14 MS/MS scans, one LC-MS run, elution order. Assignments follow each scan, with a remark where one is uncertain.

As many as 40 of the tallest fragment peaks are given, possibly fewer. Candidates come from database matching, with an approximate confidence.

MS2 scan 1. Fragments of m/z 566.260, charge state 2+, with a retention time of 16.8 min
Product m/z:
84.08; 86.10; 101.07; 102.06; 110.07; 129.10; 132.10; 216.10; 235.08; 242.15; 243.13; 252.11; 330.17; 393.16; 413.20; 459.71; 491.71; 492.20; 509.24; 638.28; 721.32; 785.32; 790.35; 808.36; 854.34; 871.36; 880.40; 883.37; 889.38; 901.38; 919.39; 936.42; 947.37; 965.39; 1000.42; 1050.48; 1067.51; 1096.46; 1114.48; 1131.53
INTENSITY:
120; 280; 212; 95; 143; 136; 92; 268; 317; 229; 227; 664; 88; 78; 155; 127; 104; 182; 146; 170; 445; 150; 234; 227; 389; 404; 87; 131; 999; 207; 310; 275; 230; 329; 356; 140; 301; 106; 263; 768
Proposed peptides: {"NHKEEM[Oxidation]SQL": "90%"}
Intensity explained: 47%; Protein match: Keratin, type I cytoskeletal 9 (KRT9, P35527)
Labelled peaks:
132.10 y1
880.40 y7
252.11 b2
509.24 b4
638.28 b5
785.32 b6
393.16 b6^2+
1000.42 b8
242.15 y2-H2O
243.13 y2-NH3
330.17 y3-NH3
235.08 b2-NH3
721.32 b6-CH4SO
808.36 b7-CH4SO
854.34 b7-H2O
491.71 b8-H2O^2+
492.20 b8-NH3^2+
84.08 imm K-NH3
86.10 imm L/I
101.07 imm Q
102.06 imm E
110.07 imm H

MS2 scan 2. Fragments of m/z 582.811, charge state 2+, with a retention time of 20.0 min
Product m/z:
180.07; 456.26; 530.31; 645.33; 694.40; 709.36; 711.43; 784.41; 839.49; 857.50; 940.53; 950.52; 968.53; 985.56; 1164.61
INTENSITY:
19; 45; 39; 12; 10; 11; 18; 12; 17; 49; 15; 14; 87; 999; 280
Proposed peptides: not identified

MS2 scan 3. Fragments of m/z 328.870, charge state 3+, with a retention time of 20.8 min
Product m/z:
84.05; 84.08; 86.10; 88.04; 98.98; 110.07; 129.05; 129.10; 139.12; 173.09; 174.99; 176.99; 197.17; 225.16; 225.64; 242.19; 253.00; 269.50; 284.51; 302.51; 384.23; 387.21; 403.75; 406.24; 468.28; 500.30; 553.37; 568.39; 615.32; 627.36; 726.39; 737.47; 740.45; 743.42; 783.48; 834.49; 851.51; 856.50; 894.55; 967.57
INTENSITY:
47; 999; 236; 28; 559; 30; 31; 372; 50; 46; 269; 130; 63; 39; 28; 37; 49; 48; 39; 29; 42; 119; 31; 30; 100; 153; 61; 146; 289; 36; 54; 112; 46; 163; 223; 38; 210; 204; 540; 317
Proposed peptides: {"KIHGVGFVK": "20%", "KKSARPAAGV": "5%", "other": "75%"}
Labelled peaks for the first candidate:
225.64 y4^2+
743.42 y7
856.50 y8
242.19 b2
129.10 y1-H2O
726.39 y7-NH3
225.16 b2-NH3
84.08 imm K-NH3
86.10 imm L/I
110.07 imm H

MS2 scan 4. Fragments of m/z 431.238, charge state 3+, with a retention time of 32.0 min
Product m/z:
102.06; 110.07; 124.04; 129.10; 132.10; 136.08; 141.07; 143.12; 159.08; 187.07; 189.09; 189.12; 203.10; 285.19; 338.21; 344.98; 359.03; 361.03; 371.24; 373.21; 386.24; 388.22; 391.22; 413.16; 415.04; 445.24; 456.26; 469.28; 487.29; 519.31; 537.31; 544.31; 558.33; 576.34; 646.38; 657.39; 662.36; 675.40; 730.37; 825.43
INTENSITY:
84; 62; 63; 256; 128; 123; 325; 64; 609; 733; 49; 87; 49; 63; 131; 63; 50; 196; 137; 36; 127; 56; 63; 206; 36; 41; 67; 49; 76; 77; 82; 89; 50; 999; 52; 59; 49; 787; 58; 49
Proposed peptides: unidentified
Part of the spectrum fits: GEVGKTTGI, 2+, precursor 431.24. Ions: y1 132.10, b2 187.07, y2 189.12, y4 391.22, y5 519.31, y6 576.34, y7 675.40, b8 730.37

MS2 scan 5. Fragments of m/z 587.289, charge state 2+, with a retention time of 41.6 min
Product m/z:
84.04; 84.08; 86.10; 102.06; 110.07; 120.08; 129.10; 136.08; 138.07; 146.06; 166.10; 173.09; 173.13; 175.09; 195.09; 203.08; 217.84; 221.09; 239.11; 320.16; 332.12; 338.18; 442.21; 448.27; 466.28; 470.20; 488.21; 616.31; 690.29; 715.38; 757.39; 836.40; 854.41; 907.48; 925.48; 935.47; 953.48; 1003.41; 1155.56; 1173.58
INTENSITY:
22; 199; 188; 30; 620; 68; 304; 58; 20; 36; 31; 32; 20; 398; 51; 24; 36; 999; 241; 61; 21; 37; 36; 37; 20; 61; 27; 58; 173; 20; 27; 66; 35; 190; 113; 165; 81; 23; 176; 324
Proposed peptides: unidentified

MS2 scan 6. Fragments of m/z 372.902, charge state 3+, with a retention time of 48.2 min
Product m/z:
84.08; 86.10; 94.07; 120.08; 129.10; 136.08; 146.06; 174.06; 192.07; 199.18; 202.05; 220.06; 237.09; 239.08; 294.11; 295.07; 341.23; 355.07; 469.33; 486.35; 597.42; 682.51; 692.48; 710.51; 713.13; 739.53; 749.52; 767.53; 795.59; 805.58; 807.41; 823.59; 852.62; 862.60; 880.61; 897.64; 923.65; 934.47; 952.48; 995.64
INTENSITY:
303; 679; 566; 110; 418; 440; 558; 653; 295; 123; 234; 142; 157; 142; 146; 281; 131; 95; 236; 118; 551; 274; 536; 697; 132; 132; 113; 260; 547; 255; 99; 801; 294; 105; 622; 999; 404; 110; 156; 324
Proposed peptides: {"RIAKKLEKM": "40%", "AKRLKLLM[Oxidation]Q": "20%", "other": "40%"}
Labelled peaks for the first candidate:
341.23 b3
469.33 b4
597.42 b5
710.51 b6
692.48 b6-H2O
682.51 a6
84.08 imm K-NH3
86.10 imm L/I

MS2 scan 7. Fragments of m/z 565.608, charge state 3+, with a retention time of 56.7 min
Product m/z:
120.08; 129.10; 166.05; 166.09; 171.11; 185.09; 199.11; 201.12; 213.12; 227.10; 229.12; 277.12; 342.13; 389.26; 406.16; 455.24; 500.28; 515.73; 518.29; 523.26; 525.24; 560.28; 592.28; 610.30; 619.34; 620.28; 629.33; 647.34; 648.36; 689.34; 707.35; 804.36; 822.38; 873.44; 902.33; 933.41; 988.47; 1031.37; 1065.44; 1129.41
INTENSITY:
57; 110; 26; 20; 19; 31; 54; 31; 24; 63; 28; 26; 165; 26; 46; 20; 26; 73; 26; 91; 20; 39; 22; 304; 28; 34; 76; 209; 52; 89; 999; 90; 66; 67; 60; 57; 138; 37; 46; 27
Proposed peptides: {"KLFEEPEDPSNRSF": "99%"}
Intensity explained: 83%
Labelled peaks:
166.09 y1
523.26 y4
610.30 y5
707.35 y6
822.38 y7
389.26 b3
518.29 b4
647.34 b5
873.44 b7
988.47 b8
592.28 y5-H2O
689.34 y6-H2O
804.36 y7-H2O
933.41 y8-H2O
515.73 y9-H2O^2+
500.28 b4-H2O
629.33 b5-H2O
185.09 int(PS)
199.11 int(EP-CO)
227.10 int(EP)
277.12 int(FE)
342.13 int(PED)
406.16 int(FEE)
455.24 int(PSNR)
120.08 imm F

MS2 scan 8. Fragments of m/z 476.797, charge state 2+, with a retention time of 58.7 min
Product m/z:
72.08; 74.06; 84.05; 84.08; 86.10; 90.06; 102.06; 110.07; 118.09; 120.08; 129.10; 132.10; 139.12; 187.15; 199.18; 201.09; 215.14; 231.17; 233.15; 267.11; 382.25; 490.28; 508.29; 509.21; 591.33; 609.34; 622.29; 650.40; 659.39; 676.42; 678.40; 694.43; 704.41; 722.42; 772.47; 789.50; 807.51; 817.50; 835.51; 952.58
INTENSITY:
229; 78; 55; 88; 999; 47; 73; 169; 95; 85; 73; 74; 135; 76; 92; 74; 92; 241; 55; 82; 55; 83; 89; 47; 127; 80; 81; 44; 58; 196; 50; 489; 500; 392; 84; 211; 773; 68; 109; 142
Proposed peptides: {"HEKITILV": "90%"}
Intensity explained: 78%; Protein match: ATP-binding cassette sub-family C member 4 (ABCC4, O15439)
Labelled peaks:
118.09 y1
231.17 y2
267.11 b2
508.29 b4
609.34 b5
722.42 b6
835.51 b7
490.28 b4-H2O
591.33 b5-H2O
704.41 b6-H2O
817.50 b7-H2O
694.43 a6
807.51 a7
952.58 parent
187.15 int(IT-CO)
215.14 int(IT)
72.08 imm V
74.06 imm T
84.05 imm E-H2O
84.08 imm K-NH3
86.10 imm L/I
102.06 imm E
110.07 imm H

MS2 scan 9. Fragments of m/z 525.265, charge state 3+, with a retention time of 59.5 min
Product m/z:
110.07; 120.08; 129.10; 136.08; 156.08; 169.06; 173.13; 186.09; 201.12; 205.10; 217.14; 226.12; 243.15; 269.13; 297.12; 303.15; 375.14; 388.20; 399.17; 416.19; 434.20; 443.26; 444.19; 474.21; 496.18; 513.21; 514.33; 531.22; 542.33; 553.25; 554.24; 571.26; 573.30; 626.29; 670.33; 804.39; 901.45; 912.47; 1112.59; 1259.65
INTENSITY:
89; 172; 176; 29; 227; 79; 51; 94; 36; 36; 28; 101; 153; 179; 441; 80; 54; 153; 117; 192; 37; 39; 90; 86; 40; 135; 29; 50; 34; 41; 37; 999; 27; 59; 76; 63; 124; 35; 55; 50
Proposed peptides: {"EGQFSINKVPGNFH": "99%"}
Intensity explained: 72%; Protein match: Endoplasmic reticulum-Golgi intermediate compartment protein 1 (ERGIC1, Q969X5)
Labelled peaks:
156.08 y1
303.15 y2
474.21 y4
571.26 y5
670.33 y6
912.47 y8
1112.59 y10
1259.65 y11
554.24 y5-NH3
169.06 b2-H2O
297.12 b3-H2O
444.19 b4-H2O
531.22 b5-H2O
173.13 int(SI-CO)
186.09 int(GQ)
201.12 int(SI)
243.15 int(NK)
269.13 int(PGN)
416.19 int(PGNF)
443.26 int(SINK)
110.07 imm H
120.08 imm F

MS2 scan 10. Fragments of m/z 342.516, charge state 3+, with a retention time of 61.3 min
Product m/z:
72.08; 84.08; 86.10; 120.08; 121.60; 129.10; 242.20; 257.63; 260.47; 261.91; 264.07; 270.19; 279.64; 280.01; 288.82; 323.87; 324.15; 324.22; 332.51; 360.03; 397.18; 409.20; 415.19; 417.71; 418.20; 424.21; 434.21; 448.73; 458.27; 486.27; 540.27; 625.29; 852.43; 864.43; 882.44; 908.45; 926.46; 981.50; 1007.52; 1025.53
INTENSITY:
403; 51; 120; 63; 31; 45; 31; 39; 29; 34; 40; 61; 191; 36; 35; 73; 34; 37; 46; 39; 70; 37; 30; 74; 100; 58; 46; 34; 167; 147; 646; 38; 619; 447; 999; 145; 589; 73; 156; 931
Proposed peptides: not identified

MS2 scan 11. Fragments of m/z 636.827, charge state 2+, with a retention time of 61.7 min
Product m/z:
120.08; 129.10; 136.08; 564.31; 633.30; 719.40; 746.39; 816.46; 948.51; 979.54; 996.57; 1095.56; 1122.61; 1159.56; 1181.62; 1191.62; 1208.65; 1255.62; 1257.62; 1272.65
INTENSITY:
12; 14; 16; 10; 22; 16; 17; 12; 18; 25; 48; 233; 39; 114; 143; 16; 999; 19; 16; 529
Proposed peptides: {"M[Oxidation]EYLRFREL": "85%", "other": "15%"}
Intensity explained: 29%; Protein match: DNA-directed RNA polymerase II subunit RPB2 (POLR2B, P30876)
Labelled peaks:
564.31 y4
996.57 y7
816.46 y6-NH3
979.54 y7-NH3
948.51 b7-CH4SO
1272.65 parent
120.08 imm F
136.08 imm Y

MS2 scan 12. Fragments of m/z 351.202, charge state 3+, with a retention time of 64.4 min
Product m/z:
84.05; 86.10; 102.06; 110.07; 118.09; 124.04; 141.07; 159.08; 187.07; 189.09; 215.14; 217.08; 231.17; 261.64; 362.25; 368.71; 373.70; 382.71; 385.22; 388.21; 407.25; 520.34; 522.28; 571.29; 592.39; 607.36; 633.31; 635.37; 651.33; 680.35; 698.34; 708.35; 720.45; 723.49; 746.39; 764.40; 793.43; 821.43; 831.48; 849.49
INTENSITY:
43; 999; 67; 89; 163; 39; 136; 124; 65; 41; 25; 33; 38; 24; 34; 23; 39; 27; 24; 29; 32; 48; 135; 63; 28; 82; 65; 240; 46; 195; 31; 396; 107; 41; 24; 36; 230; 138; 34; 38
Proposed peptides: {"GEDLRHLIV": "85%", "other": "15%"}
Intensity explained: 70%
Labelled peaks:
118.09 y1
231.17 y2
187.07 b2
571.29 b5
708.35 b6
821.43 b7
159.08 a2
680.35 a6
793.43 a7
385.22 int(DLR)
407.25 int(LRH)
520.34 int(LRHL)
522.28 int(DLRH)
84.05 imm E-H2O
86.10 imm L/I
102.06 imm E
110.07 imm H

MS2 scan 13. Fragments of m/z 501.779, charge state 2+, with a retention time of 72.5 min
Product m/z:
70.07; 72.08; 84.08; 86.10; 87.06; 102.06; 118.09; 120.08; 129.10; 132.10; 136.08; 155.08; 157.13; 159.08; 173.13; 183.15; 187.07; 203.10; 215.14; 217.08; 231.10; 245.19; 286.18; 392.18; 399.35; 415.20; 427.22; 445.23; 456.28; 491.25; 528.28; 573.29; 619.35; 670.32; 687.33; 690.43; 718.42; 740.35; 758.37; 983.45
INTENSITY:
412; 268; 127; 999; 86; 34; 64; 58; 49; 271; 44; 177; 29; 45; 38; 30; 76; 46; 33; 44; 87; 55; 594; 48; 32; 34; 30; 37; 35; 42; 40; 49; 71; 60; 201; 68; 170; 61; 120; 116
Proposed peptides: {"TELTQNALI": "95%"}
Intensity explained: 43%; Protein match: Signal transducer and activator of transcription 1-alpha/beta (STAT1, P42224)
Labelled peaks:
132.10 y1
245.19 y2
231.10 b2
445.23 b4
573.29 b5
687.33 b6
758.37 b7
427.22 b4-H2O
203.10 a2
215.14 int(LT)
415.20 int(TQNA)
86.10 imm L/I
87.06 imm N
102.06 imm E

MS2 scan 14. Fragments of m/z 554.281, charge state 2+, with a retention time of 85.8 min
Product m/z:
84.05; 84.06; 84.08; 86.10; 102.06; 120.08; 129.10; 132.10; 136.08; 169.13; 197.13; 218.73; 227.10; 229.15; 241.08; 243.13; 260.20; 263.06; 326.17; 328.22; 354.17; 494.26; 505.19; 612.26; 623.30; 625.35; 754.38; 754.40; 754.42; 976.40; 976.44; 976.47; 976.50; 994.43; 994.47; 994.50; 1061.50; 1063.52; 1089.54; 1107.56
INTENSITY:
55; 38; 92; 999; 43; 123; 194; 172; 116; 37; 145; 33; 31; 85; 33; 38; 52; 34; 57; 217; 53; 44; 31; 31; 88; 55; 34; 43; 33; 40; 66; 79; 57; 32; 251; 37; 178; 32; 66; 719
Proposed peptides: not identified

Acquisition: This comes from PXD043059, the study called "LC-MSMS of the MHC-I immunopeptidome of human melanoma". The sample originates from Homo sapiens. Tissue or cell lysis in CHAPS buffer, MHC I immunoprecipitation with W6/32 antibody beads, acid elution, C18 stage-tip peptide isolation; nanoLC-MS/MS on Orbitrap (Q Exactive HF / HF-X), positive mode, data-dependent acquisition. The sample: extract: MHC class I immunoprecipitated peptides. These peptides were analyzed without prior protease digestion.